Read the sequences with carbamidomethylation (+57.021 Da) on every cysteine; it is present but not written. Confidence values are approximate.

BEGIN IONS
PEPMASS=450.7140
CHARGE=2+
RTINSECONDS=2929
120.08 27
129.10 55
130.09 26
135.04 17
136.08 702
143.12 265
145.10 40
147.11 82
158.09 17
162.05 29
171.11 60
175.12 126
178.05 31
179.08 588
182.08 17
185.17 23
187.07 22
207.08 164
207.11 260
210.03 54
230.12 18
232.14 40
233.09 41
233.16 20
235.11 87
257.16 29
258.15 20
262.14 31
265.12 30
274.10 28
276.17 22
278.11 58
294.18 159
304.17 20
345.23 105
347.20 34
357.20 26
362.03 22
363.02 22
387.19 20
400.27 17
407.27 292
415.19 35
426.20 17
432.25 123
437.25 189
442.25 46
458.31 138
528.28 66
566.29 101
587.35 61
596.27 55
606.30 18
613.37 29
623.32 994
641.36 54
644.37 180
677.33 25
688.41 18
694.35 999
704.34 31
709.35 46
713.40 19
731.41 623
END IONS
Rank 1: [+43.0058]-YAGEYVR, probability 85%
Calculated mass: 899.4137 Da
Precursor error: -0.3 ppm
Backbone bonds with an ion: 5 of 6
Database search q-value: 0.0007
Species: Dehalococcoides mccartyi
Residues whose order the peaks leave open: Y5-V6
Assignments: 175.12: y1, 437.25: y3, 566.29: y4, 623.32: y5, 694.35: y6, 207.08: b1, 278.11: b2, 158.09: y1-NH3, 257.16: y2-NH3, 677.33: y6-NH3, 179.08: a1, 187.07: int(GE), 136.08: Imm-Y

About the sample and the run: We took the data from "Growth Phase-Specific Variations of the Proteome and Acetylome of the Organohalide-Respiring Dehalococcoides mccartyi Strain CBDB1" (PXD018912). The sample under study is from Dehalococcoides mccartyi CBDB1. The study examines how the proteome and the lysine acetylome of the organohalide-respiring bacterium Dehalococcoides mccartyi strain CBDB1 change across growth phases when it grows on 1,2,3-trichlorobenzene. Triplicate cultures were harvested in exponential and stationary phase. A second experiment also covered the inoculum and a control culture without electron acceptor, alongside transcript quantification of reductive dehalogenase genes. Cleavage enzyme: trypsin.